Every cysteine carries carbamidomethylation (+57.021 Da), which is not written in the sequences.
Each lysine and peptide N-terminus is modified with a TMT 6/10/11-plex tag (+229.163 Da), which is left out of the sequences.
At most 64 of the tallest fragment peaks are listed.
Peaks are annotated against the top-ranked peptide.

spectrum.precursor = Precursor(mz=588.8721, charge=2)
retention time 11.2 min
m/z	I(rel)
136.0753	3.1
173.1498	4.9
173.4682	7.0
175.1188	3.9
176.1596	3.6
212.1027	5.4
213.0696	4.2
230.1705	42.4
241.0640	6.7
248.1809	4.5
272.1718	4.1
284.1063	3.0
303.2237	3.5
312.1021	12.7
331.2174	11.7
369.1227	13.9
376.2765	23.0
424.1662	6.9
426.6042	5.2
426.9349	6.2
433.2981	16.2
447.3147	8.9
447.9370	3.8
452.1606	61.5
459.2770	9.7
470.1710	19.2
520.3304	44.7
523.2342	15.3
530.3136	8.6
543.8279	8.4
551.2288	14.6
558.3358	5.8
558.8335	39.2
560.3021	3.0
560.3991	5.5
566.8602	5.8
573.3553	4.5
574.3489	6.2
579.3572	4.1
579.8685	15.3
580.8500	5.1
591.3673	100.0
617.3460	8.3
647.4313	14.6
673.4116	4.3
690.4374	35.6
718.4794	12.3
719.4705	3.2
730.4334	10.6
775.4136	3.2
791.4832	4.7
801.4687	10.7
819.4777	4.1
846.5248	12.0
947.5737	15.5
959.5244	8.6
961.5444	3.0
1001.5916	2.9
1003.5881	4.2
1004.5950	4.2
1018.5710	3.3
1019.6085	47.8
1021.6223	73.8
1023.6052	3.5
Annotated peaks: 230.17 is tag ion, 303.22 is a1, 331.22 is b1, 376.28 is y1, 447.31 is y2, 459.28 is b2, 530.31 is b3, 560.40 is y3, 579.87 is precursor-18^2+, 617.35 is b4, 647.43 is y4, 730.43 is b5, 801.47 is b6, 846.52 is y6
Best match: TQASLAK (0.99)
Formula: C46[13C]8H95N11[15N]2O15 | Matched intensity: 21% | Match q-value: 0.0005 | Source protein: Pyruvate kinase (CHLRE_05g234700v5, A0A2K3DST4) | Species: Chlamydomonas reinhardtii | Neutral mass: 1175.730 Da | Stretches of unproven order: none

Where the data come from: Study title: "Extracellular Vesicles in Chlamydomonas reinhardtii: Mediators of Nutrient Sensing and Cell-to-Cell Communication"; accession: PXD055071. The sample derives from Chlamydomonas reinhardtii. Proteins were proteolysed with trypsin. For these measurements the instrument was Orbitrap Fusion and fragmentation was done by HCD.